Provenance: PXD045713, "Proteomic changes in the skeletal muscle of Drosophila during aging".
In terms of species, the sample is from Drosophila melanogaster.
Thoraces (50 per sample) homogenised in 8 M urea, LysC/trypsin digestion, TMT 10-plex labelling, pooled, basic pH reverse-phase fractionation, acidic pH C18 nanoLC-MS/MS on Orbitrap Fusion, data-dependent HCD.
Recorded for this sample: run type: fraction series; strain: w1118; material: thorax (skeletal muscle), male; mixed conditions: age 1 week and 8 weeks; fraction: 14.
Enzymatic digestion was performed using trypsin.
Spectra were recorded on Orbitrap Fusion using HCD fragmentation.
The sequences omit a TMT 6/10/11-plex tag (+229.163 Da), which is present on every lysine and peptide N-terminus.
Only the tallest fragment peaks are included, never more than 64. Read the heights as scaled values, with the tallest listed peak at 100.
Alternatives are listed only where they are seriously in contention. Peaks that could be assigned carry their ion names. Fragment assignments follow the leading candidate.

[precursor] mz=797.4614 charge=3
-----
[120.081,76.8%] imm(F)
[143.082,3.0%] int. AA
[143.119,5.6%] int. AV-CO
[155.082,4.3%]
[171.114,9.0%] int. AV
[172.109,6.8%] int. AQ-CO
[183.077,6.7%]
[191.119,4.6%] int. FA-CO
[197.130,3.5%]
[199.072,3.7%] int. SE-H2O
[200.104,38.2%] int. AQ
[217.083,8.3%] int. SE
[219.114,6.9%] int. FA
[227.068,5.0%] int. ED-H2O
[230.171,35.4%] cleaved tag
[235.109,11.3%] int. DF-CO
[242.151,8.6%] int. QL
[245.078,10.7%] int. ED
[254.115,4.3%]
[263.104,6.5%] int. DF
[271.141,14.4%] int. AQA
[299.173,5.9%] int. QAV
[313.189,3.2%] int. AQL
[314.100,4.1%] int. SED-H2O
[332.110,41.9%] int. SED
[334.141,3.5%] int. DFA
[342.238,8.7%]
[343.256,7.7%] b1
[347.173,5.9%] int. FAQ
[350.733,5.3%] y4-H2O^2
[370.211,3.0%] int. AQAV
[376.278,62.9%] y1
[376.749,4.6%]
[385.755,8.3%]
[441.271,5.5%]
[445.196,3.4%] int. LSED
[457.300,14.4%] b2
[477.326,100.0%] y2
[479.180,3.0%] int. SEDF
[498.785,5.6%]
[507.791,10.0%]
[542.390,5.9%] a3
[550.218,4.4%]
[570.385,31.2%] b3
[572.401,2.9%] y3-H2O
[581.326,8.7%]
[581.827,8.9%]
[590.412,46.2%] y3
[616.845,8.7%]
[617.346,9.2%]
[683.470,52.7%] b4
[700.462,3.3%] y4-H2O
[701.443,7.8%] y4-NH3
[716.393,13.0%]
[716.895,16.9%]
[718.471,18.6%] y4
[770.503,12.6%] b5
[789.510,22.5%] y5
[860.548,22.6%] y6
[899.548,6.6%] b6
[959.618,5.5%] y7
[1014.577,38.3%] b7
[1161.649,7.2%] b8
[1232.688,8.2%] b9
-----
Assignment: LNLLSEDFAQAVAAQLTK [99%]
Modifications: only the fixed ones
Formula: C102[13C]8H182N24[15N]2O32
Precursor error: +0.0 ppm
Explained intensity: 86%
Bond coverage: 16 of 17
From protein: Delta(3,5)-Delta(2,4)-dienoyl-CoA isomerase, mitochondrial (Dmel\CG9577, Q9W5W8)
Protein positions: 286-303
Species: Drosophila melanogaster
Order not shown by the fragments: Q10-A11